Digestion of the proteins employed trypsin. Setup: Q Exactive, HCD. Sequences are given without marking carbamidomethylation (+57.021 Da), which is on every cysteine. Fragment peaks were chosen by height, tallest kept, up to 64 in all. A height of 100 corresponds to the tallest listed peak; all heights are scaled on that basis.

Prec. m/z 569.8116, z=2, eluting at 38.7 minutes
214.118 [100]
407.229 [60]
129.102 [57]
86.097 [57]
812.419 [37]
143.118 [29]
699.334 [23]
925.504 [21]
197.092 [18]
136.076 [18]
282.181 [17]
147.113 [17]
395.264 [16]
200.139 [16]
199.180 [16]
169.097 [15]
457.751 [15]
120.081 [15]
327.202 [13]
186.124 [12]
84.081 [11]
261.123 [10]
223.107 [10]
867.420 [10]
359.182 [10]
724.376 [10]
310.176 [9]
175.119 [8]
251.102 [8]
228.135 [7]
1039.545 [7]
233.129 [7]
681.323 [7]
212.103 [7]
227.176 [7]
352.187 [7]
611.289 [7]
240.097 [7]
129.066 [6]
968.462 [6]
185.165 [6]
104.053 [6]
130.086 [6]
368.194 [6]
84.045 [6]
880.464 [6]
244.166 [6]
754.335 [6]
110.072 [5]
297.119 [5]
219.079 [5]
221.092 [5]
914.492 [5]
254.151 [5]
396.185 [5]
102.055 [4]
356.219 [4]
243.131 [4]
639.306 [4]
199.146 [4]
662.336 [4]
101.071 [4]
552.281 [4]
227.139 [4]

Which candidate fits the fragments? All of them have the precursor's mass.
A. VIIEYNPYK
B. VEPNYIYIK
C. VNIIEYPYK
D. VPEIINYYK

Best fit: C
Ion types: b and y; matched: 4 for A, 3 for B, 9 for C and 4 for D.

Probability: 0.99
What each peak is:
147.11  y1
310.18  y2
407.23  y3
699.33  y5
812.42  y6
925.50  y7
1039.55  y8
214.12  b2
327.20  b3
129.10  y1-H2O
130.09  y1-NH3
552.28  y4-H2O
681.32  y5-H2O
197.09  b2-NH3
186.12  a2
199.18  int. II-CO
200.14  int. NI-CO
227.18  int. II
228.14  int. NI
233.13  int. YP-CO
261.12  int. YP
356.22  int. IIE
84.05  imm. E-H2O
84.08  imm. K-NH3
86.10  imm. L/I
102.06  imm. E
136.08  imm. Y